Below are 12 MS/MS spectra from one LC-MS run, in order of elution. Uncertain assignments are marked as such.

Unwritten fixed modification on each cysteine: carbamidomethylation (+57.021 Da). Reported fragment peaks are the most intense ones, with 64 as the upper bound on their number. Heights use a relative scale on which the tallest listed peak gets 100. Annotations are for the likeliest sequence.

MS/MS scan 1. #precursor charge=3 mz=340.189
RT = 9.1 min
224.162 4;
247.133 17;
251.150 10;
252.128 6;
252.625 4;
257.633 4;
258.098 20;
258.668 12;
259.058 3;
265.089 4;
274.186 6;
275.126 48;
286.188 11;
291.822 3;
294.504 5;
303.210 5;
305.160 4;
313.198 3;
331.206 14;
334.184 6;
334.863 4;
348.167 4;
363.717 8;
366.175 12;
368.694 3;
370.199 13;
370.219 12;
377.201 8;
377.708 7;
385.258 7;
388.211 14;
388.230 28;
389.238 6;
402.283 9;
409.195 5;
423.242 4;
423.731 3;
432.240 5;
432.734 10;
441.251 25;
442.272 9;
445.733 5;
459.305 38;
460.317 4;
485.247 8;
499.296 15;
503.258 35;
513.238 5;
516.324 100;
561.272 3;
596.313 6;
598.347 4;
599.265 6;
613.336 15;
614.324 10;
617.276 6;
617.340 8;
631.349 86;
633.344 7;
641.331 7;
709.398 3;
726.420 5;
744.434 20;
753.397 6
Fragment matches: 303.210 is y2, 402.283 is y3, 459.305 is y4, 516.324 is y5, 258.668 is y5 2+, 631.349 is y6, 744.434 is y7, 441.251 is y8 2+, 294.504 is y8 3+, 275.126 is b2, 388.211 is b3, 617.276 is b6, 286.188 is y2-NH3, 385.258 is y3-NH3, 442.272 is y4-NH3, 499.296 is y5-NH3, 613.336 is y6-H2O, 614.324 is y6-NH3, 726.420 is y7-H2O, 363.717 is y7-H2O 2+, 432.240 is y8-H2O 2+, 432.734 is y8-NH3 2+, 370.199 is b3-H2O, 599.265 is b6-H2O, 247.133 is a2, 334.184 is prec-H2O 3+, 251.150 is internal HL, 313.198 is internal GVR, 366.175 is internal HLD, 370.219 is internal GGVR
Candidate peptides:
#1 HHLDGGVRK	99%
Formula: C43H71N17O12
Calculated mass: 1017.5468 Da
Matched intensity: 69%
From protein: Small ribosomal subunit protein bS16 (rpsP, A0A1G5BCA0)
Neutral mass: 1017.545 Da
Stretches of unproven order: R8-K9

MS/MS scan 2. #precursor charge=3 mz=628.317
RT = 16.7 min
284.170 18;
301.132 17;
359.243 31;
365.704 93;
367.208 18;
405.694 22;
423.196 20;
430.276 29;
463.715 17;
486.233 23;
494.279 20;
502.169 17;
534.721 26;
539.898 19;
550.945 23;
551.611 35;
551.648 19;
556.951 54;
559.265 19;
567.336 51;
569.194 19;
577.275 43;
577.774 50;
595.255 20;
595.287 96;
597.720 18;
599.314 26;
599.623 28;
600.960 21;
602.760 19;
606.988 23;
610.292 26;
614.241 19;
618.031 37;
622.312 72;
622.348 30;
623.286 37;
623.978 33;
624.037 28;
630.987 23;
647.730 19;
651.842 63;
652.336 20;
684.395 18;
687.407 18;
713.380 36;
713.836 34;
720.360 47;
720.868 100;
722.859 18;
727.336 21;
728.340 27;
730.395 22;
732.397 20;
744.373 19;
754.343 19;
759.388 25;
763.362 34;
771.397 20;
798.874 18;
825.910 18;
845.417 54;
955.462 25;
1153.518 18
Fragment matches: 359.243 is y3, 430.276 is y4, 567.336 is y5, 284.170 is y5 2+, 730.395 is y6, 365.704 is y6 2+, 845.417 is y7, 651.842 is y11 2+, 720.360 is y12 2+, 556.951 is y14 3+, 577.275 is b10 2+, 727.336 is b12 2+, 713.380 is y6-NH3, 825.910 is y14-H2O 2+, 754.343 is b13-NH3 2+, 622.312 is prec-H2O 3+, 367.208 is internal THK, 577.774 is b10 2+ isotope
Candidate peptides:
#1 VDQTHKESIDYHAALR	90%
Formula: C81H127N25O27
Calculated mass: 1881.9333 Da
Matched intensity: 38%
Neutral mass: 1881.929 Da
Stretches of unproven order: V1-D2, Q3-T4, K6-I9, A14-R16

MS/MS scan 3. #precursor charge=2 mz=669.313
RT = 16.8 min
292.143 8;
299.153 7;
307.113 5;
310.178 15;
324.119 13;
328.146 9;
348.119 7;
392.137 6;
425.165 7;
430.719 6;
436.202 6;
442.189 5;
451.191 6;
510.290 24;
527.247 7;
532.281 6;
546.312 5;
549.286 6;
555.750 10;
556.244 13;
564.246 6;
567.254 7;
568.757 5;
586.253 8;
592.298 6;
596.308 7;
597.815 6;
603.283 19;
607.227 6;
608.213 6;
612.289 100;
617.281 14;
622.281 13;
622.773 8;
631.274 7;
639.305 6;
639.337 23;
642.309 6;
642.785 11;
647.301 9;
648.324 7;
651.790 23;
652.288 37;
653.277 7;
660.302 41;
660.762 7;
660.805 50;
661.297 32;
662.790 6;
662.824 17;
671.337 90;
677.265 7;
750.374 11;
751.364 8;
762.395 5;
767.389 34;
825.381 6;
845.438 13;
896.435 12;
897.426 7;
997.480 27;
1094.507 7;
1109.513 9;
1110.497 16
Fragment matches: 310.178 is y2, 510.290 is y4, 639.337 is y5, 767.389 is y6, 896.435 is y7, 997.480 is y8, 612.289 is y10 2+, 442.189 is b4, 750.374 is y6-NH3, 1109.513 is y9-NH3, 603.283 is y10-H2O 2+, 324.119 is b3-NH3, 425.165 is b4-NH3, 660.302 is prec-H2O 2+, 660.805 is prec-NH3 2+
Candidate peptides:
#1 NPETEQESLYK	99%
Formula: C57H88N14O23
Calculated mass: 1336.6147 Da
Matched intensity: 42%
Neutral mass: 1336.611 Da
Stretches of unproven order: P2-E3, S8-L9, Y10-K11

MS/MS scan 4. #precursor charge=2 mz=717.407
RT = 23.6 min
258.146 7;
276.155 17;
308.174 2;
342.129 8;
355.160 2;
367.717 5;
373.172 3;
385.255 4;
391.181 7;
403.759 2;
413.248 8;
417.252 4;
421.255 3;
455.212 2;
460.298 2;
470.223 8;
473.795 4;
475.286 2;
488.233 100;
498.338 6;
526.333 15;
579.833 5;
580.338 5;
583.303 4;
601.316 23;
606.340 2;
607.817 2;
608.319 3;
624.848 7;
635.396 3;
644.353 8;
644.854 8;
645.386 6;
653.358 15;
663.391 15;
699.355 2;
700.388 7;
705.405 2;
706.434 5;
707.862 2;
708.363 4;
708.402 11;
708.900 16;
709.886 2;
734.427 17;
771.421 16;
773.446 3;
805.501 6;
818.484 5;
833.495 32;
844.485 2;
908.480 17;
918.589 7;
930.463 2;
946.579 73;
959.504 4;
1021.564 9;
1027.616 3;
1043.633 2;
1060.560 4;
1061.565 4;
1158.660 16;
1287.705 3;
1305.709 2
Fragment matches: 276.155 is y2, 391.181 is y3, 488.233 is y4, 601.316 is y5, 700.388 is y6, 771.421 is y7, 908.480 is y8, 1021.564 is y9, 624.848 is y12 2+, 1305.709 is y13, 653.358 is y13 2+, 413.248 is b5, 526.333 is b6, 663.391 is b7, 734.427 is b8, 367.717 is b8 2+, 833.495 is b9, 417.252 is b9 2+, 946.579 is b10, 473.795 is b10 2+, 1043.633 is b11, 1158.660 is b12, 579.833 is b12 2+, 1287.705 is b13, 644.353 is b13 2+, 258.146 is y2-H2O, 373.172 is y3-H2O, 470.223 is y4-H2O, 583.303 is y5-H2O, 645.386 is b7-H2O, 385.255 is a5, 498.338 is a6, 635.396 is a7, 706.434 is a8, 805.501 is a9, 918.589 is a10, 708.402 is prec-H2O 2+, 342.129 is internal PDE, 421.255 is internal GILH, 455.212 is internal IPDE, 580.338 is b12 2+ isotope, 644.854 is b13 2+ isotope, 708.900 is prec-H2O 2+ isotope
Candidate peptides:
#1 KGGGILHAVIPDEK	99%
Formula: C64H108N18O19
Calculated mass: 1432.8038 Da
Matched intensity: 91%
From protein: Taurine catabolism dioxygenase TauD (SAMN02927916_1255, A0ABY0LG95)
Neutral mass: 1432.799 Da
Stretches of unproven order: G3-I5
Probable co-eluting peptide: AETATDAQGLLSQK/2 at m/z 716.86, with 475.286 is y4, 773.446 is y7, 844.485 is y8, 1060.560 is y10

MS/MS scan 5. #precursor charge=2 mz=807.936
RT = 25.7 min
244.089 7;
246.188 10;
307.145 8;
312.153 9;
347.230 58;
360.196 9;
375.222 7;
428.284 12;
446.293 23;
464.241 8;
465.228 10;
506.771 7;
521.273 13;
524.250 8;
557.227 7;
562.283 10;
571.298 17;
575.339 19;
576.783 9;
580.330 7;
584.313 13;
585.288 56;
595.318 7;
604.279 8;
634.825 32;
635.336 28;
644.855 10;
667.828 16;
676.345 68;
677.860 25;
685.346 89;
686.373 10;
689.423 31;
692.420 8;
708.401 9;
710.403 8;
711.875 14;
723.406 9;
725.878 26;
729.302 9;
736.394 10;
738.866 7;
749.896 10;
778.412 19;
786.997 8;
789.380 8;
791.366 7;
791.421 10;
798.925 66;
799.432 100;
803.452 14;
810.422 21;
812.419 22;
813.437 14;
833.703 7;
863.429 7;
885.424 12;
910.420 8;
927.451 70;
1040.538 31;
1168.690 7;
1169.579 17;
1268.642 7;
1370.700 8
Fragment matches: 347.230 is y3, 446.293 is y4, 575.339 is y5, 803.452 is y7, 584.313 is b5, 812.419 is b7, 927.451 is b8, 1040.538 is b9, 1169.579 is b10, 585.288 is b10 2+, 1268.642 is b11, 634.825 is b11 2+, 685.346 is b12 2+, 428.284 is y4-H2O, 910.420 is b8-NH3, 576.783 is b10-NH3 2+, 676.345 is b12-H2O 2+, 725.878 is b13-H2O 2+, 798.925 is prec-H2O 2+, 799.432 is prec-NH3 2+
Candidate peptides:
#1 RPTQTIDDIEVTVK	99%
Formula: C69H119N19O25
Calculated mass: 1613.8625 Da
Matched intensity: 61%
Neutral mass: 1613.857 Da
Stretches of unproven order: R1-T5, I6-D7, V13-K14

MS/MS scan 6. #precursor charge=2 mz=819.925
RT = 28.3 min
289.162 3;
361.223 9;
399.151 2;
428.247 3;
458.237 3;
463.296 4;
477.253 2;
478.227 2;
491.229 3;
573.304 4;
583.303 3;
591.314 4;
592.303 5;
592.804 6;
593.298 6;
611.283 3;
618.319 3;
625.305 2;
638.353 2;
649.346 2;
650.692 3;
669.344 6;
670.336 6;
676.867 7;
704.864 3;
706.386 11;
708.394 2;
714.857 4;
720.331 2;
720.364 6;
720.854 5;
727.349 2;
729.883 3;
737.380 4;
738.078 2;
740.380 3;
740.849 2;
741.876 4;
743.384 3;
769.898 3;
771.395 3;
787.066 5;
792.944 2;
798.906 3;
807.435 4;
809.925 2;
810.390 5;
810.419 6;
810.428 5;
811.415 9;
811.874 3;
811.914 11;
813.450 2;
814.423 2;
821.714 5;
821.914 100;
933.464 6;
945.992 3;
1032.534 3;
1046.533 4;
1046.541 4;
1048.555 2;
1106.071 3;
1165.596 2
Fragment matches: 933.464 is y8, 1046.541 is y9, 593.298 is b5, 706.386 is b6, 807.435 is b7, 458.237 is y8-H2O 2+, 811.415 is prec-NH3 2+, 811.914 is prec-NH3 2+ isotope
Candidate peptides:
#1 HLNDLITDQNQSIK	60%
Neutral mass: 1637.835 Da

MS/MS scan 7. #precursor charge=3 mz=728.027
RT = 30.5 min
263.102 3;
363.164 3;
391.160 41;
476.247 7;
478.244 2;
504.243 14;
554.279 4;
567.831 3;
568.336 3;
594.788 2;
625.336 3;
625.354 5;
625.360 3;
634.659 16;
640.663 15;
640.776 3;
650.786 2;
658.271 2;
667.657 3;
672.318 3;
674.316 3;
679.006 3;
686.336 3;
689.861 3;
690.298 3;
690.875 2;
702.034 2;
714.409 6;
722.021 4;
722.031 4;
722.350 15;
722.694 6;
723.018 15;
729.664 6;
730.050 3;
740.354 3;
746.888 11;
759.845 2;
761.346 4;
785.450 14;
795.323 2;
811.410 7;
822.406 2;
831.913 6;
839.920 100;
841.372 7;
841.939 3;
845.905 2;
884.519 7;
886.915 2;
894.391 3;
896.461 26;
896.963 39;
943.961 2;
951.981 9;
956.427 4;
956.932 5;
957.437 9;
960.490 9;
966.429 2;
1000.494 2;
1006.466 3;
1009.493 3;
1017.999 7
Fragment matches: 714.409 is y8, 785.450 is y9, 884.519 is y10, 567.831 is y12 2+, 625.354 is y13 2+, 689.861 is y14 2+, 746.888 is y15 2+, 811.410 is y16 2+, 839.920 is y17 2+, 896.461 is y18 2+, 960.490 is y19 2+, 640.663 is y19 3+, 1017.999 is y20 2+, 679.006 is y20 3+, 263.102 is b2, 391.160 is b3, 504.243 is b4, 690.298 is b6, 951.981 is y19-NH3 2+, 640.776 is b11-H2O 2+, 1009.493 is b20-H2O 2+, 363.164 is a3, 476.247 is a4, 722.031 is prec-H2O 3+, 722.350 is prec-NH3 3+, 568.336 is y12 2+ isotope, 896.963 is y18 2+ isotope
Candidate peptides:
#1 FDQIGENEDLHVAPSAALAGK	99%
Formula: C95H148N26O33
Calculated mass: 2181.0702 Da
Matched intensity: 71%
Neutral mass: 2181.059 Da
Stretches of unproven order: L10-H11, P14-K21

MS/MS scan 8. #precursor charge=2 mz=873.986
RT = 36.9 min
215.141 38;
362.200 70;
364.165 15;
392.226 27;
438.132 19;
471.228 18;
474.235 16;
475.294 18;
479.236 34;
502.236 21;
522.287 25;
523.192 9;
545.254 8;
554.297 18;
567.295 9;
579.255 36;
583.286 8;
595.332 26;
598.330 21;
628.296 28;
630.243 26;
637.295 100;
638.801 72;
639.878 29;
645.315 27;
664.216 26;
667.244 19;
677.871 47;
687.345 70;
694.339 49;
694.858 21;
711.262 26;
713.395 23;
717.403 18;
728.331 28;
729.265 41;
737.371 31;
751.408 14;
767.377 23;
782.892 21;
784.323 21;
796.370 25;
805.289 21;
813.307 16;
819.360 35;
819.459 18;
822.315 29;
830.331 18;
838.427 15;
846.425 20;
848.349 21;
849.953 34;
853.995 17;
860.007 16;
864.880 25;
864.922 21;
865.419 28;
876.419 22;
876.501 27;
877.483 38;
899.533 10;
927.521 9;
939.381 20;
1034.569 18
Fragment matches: 522.287 is y4, 1034.569 is y9, 215.141 is b2, 713.395 is b6, 927.521 is b8, 677.871 is b12 2+, 751.408 is b13 2+, 899.533 is a8
Candidate peptides:
#1 LTNRIDTIGIQEFVK	90%
Formula: C78H131N21O24
Calculated mass: 1745.9676 Da
Matched intensity: 11%
Neutral mass: 1745.957 Da
Stretches of unproven order: L1-T2, N3-D6, T7-I8, G9-Q11, V14-K15

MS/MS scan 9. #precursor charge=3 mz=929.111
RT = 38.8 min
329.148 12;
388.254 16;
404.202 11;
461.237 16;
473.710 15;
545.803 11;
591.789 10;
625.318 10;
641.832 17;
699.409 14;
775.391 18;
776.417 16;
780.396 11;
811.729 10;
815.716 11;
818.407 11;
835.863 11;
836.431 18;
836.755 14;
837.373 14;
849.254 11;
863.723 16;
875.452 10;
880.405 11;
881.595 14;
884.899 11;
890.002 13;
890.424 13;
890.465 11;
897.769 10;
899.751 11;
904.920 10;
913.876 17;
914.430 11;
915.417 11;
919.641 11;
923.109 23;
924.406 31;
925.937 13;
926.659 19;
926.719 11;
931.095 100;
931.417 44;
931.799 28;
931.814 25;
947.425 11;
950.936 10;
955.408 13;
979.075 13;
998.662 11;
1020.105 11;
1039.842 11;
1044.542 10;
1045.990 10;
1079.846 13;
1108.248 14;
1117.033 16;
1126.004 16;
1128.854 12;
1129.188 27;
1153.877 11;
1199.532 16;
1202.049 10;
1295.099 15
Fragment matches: 388.254 is y3, 461.237 is b4, 775.391 is b7, 890.424 is b8, 1126.004 is b19 2+, 1199.532 is b20 2+, 904.920 is b16-NH3 2+, 923.109 is prec-H2O 3+
Candidate peptides:
#1 VVFDKGEDKVYGMNENFDYFQIK	60%
Neutral mass: 2784.311 Da

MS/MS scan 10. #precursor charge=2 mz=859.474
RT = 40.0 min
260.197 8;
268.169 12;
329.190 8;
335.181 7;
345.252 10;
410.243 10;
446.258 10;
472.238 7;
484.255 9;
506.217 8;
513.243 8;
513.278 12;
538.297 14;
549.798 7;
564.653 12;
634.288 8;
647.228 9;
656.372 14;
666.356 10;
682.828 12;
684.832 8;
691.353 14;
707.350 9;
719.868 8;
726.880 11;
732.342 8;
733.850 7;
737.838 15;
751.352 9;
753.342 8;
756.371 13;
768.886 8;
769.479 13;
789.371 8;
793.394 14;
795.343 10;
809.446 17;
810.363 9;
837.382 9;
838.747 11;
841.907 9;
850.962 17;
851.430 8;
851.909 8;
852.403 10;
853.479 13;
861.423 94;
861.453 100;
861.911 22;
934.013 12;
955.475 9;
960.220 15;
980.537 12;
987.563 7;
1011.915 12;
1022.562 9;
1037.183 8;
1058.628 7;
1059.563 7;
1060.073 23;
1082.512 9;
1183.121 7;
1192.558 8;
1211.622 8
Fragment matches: 260.197 is y2, 446.258 is y4, 656.372 is b6, 987.563 is b9, 861.423 is y8-NH3, 850.962 is prec-NH3 2+
Candidate peptides:
#1 RTTPSIIAFVEGGEIK	90%
Formula: C77H128N20O24
Calculated mass: 1716.9410 Da
Matched intensity: 18%
From protein: Chaperone protein DnaK (dnaK, A0AAC9CWC2)
Neutral mass: 1716.933 Da
Stretches of unproven order: R1-I6, I7-F9, V10-G12, G13-E14, I15-K16

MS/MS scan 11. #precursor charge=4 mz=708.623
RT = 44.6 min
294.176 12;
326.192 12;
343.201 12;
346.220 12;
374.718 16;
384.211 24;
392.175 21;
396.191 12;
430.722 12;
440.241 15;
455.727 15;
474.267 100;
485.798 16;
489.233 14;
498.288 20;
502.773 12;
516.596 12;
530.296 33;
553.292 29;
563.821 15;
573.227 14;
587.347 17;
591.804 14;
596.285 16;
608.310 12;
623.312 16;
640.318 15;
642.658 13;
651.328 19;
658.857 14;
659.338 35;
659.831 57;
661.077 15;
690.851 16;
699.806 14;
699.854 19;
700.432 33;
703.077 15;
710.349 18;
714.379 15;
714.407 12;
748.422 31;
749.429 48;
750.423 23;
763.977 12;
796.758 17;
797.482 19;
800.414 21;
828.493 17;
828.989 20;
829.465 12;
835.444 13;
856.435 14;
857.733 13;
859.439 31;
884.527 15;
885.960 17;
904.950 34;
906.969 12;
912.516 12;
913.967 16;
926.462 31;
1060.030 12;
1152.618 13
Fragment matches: 474.267 is y5, 587.347 is y6, 294.176 is y6 2+, 700.432 is y7, 829.465 is y8, 885.960 is y17 2+, 800.414 is y23 3+, 530.296 is b5, 714.407 is b7
Candidate peptides:
#1 AIFTPIAAEFEANEAKIDAELIAAQGK	90%
Formula: C128H203N31O41
Calculated mass: 2830.4753 Da
Matched intensity: 20%
Neutral mass: 2830.463 Da
Stretches of unproven order: A1-T4, I6-A7, A8-F10, E11-A19, A23-K27

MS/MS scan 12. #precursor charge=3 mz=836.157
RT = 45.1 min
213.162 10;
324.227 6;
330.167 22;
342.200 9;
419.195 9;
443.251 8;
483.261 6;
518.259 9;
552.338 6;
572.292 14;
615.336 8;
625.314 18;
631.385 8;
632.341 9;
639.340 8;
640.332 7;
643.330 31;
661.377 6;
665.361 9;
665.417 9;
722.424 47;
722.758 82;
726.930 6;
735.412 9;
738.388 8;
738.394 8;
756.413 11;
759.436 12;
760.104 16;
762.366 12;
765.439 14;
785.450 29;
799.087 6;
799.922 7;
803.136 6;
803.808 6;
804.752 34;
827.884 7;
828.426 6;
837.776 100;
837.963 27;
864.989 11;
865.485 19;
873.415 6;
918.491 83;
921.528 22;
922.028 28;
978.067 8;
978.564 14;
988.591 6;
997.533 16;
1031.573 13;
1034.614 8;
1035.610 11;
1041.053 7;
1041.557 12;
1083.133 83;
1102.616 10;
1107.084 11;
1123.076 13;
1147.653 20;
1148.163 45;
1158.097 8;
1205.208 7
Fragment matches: 785.450 is y7, 864.989 is y15 2+, 921.528 is y16 2+, 978.067 is y17 2+, 1034.614 is y18 2+, 1083.133 is y19 2+, 722.424 is y19 3+, 1147.653 is y20 2+, 765.439 is y20 3+, 803.136 is y21 3+, 213.162 is b2, 342.200 is b3, 552.338 is b5, 665.417 is b6, 722.758 is y19 3+ isotope, 865.485 is y15 2+ isotope, 922.028 is y16 2+ isotope, 978.564 is y17 2+ isotope, 1148.163 is y20 2+ isotope
Candidate peptides:
#1 VLEPLIIFIRDEIAVPNIGEKK	90%
Formula: C117H196N28O32
Calculated mass: 2505.4570 Da
Matched intensity: 42%
Neutral mass: 2505.449 Da
Stretches of unproven order: F8-V15, P16-K22

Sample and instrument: The material is from Flavobacterium sp. F52. Conditions of this sample: strain: DSM2064 (UW101); material: whole cells; medium: minimal A medium with glucose. Proteins were digested with trypsin. Spectrometer: Orbitrap Fusion.